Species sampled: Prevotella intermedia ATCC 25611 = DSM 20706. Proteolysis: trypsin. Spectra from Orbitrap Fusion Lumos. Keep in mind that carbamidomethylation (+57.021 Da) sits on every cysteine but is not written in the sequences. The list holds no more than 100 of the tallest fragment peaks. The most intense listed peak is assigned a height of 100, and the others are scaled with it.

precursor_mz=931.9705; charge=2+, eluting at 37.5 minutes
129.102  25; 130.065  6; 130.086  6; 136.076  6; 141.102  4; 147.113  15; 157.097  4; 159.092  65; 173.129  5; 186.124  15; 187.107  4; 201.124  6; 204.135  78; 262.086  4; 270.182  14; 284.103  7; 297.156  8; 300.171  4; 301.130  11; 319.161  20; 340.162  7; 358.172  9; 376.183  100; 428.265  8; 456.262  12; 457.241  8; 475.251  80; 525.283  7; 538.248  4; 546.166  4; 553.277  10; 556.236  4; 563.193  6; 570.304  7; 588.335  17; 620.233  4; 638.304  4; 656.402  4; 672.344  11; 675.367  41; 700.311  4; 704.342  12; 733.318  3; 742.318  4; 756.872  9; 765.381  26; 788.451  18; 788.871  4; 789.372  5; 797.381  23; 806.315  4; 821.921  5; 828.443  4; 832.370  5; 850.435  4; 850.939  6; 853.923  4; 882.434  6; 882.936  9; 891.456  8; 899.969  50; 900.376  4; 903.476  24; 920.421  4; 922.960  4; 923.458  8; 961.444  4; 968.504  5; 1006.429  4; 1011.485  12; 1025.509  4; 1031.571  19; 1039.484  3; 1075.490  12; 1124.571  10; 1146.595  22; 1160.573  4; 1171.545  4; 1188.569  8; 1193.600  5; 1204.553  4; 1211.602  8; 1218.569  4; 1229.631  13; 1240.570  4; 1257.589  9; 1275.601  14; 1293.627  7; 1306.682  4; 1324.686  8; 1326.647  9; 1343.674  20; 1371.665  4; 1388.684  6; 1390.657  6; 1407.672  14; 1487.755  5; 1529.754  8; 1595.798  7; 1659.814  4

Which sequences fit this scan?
{"VGIWNM(ox)DKDISIVGDGK": "99%"}

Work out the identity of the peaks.
a2 (129.102) | y1-NH3 (130.086) | y1 (147.113) | b2 (157.097) | imm. W (159.092) | IS-CO internal (173.129) | y2-H2O (186.124) | y2-NH3 (187.107) | IS internal (201.124) | y2 (204.135) | NM(ox) internal (262.086) | b3 (270.182) | IW internal (300.171) | WN internal (301.130) | y3 (319.161) | y4-H2O (358.172) | y4 (376.183) | a4 (428.265) | b4 (456.262) | y5-H2O (457.241) | y5 (475.251) | b9++ (538.248) | b5-NH3 (553.277) | WNM(ox)D internal (563.193) | b5 (570.304) | y6 (588.335) | b11++ (638.304) | y13-CH4SO++ (672.344) | y7 (675.367) | b6-NH3 (700.311) | y13++ (704.342) | y14-CH4SO++ (765.381) | y8 (788.451) | y14-NH3++ (788.871) | y14-NH3++ M+1 (789.372) | y14++ (797.381) | y15-CH4SO++ (821.921) | b7 (832.370) | y16-CH4SO++ (850.435) | y16-CH4SO++ M+1 (850.939) | y15++ (853.923) | y16++ (882.434) | y16++ M+1 (882.936) | precursor-CH4SO++ (899.969) | y9 (903.476) | precursor-H2O++ (922.960) | precursor-NH3++ (923.458) | b9-CH4SO (1011.485) | y10 (1031.571) | b9 (1075.490) | b10-CH4SO (1124.571) | y11 (1146.595) | a10 (1160.573) | b10-NH3 (1171.545) | b10 (1188.569) | b11-CH4SO (1211.602) | y12-CH4SO (1229.631) | b11-H2O (1257.589) | b11 (1275.601) | y12 (1293.627) | b12-CH4SO (1324.686) | y13-CH4SO (1343.674) | b12-NH3 (1371.665) | b12 (1388.684) | y13-NH3 (1390.657) | y13 (1407.672) | b13 (1487.755) | y14-CH4SO (1529.754) | b15-CH4SO (1595.798) | b15 (1659.814)